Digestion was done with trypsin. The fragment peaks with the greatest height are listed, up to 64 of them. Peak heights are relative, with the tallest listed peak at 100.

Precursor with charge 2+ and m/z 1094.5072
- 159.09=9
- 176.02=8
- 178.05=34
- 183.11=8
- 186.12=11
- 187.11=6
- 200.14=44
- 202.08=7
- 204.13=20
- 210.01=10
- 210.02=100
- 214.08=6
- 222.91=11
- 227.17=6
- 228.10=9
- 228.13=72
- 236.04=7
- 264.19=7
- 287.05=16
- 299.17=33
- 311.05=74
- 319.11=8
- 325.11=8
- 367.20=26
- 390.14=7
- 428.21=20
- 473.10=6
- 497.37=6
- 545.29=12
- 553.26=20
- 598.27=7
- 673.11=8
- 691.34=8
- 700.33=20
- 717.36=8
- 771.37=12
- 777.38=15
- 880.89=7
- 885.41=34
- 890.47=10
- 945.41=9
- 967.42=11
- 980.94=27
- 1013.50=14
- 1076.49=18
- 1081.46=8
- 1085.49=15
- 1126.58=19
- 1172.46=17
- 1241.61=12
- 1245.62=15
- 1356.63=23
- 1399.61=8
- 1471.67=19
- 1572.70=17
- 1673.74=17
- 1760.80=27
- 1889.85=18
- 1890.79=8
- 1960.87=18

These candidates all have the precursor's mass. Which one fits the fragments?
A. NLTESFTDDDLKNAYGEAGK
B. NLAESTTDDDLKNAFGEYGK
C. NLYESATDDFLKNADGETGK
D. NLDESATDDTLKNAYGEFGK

B; NLAESTTDDDLKNAFGEYGK.

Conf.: secure
Peak labels: y2 at 204.13 | y3 at 367.20 | y5 at 553.26 | y6 at 700.33 | y7 at 771.37 | y8 at 885.41 | y9 at 1013.50 | y10 at 1126.58 | y11 at 1241.61 | y12 at 1356.63 | y13 at 1471.67 | y14 at 1572.70 | y15 at 1673.74 | y16 at 1760.80 | y16++ at 880.89 | y17 at 1889.85 | y17++ at 945.41 | y18 at 1960.87 | y18++ at 980.94 | b2 at 228.13 | b3 at 299.17 | b4 at 428.21 | y2-H2O at 186.12 | y2-NH3 at 187.11 | b13-H2O at 1399.61 | a2 at 200.14 | precursor-H2O++ at 1085.49